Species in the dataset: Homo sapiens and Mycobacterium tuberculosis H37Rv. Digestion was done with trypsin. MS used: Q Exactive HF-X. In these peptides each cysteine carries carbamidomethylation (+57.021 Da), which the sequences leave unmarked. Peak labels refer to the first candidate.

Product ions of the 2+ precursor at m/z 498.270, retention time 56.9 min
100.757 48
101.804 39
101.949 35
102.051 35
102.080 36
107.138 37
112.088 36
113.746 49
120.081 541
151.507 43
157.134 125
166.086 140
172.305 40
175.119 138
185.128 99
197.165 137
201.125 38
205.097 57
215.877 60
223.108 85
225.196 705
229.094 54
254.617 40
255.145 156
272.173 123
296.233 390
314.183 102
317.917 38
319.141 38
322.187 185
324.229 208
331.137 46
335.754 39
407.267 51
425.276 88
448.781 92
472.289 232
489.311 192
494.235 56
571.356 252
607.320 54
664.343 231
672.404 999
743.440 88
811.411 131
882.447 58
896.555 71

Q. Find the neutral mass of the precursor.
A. 994.525 Da, where the mass equals 2 times (m/z − 1.00728).

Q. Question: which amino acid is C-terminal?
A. Arginine, i.e. R.

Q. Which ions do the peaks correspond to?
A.
175.12  y1
322.19  y2
494.24  y4
607.32  y5
664.34  y6
811.41  y7
882.45  y8
185.13  b2
314.18  b3-18
157.13  a2
112.09  immonium R-17
120.08  immonium F

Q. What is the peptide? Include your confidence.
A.
- LAFGIGDFR (prob. 99%)